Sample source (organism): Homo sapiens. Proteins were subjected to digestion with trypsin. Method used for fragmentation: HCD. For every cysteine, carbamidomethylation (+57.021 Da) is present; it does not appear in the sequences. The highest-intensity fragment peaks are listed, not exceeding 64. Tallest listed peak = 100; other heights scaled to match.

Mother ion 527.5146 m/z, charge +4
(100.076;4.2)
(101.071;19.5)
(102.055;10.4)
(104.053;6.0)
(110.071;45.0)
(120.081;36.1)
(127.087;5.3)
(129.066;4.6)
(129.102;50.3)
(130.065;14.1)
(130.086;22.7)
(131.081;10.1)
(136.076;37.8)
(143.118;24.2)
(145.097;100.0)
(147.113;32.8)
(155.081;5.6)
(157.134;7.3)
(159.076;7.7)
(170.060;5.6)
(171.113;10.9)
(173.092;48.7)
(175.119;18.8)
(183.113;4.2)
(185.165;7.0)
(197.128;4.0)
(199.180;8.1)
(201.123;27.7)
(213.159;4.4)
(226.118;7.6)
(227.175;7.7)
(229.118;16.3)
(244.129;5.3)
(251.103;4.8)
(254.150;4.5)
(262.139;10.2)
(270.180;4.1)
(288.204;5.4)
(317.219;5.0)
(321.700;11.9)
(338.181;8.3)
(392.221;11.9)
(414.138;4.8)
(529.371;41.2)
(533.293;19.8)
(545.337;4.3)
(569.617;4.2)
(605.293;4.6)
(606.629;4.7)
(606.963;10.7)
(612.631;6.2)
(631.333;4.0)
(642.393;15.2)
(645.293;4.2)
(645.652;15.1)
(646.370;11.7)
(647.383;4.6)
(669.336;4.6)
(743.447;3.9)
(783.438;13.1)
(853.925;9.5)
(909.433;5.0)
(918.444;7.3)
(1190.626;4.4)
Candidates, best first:
  TAVEDSDKAYMLHIGTLDK - firm, 99%
Modifications: none
Theoretical neutral mass: 2106.0303 Da
Precursor error: -0.5 ppm
Share of listed intensity explained: 67%
Bond coverage: 11 of 18
Protein match: Proline-serine-threonine phosphatase-interacting protein 2 (PSTPIP2, Q9H939)
Residues: 182-200
Taxon: Homo sapiens
Precursor neutral mass: 2106.029 Da
Order taken from the database: D5-K8, Y10-L12, G15-L17
Ion assignments: 102.055 is imm(E) | 104.053 is imm(M) | 110.071 is imm(H) | 129.102 is y(1)-H2O | 130.086 is y(1)-NH3 | 131.081 is internal GT-CO | 136.076 is imm(Y) | 143.118 is internal AV-CO | 145.097 is a(2) | 147.113 is y(1) | 155.081 is b(2)-H2O | 159.076 is internal GT | 171.113 is internal AV | 173.092 is b(2) | 201.123 is internal VE-CO | 229.118 is internal VE | 244.129 is y(2)-H2O | 254.150 is b(3)-H2O | 262.139 is y(2) | 392.221 is y(7) 2+ | 533.293 is y(5) | 569.617 is y(15) 3+ | 612.631 is y(16) 3+ | 631.333 is y(11) 2+ | 645.652 is y(17) 3+ | 646.370 is y(6) | 669.336 is y(18) 3+ | 783.438 is y(7) | 853.925 is y(15) 2+ | 909.433 is y(16)-H2O 2+ | 918.444 is y(16) 2+ | 1190.626 is y(10)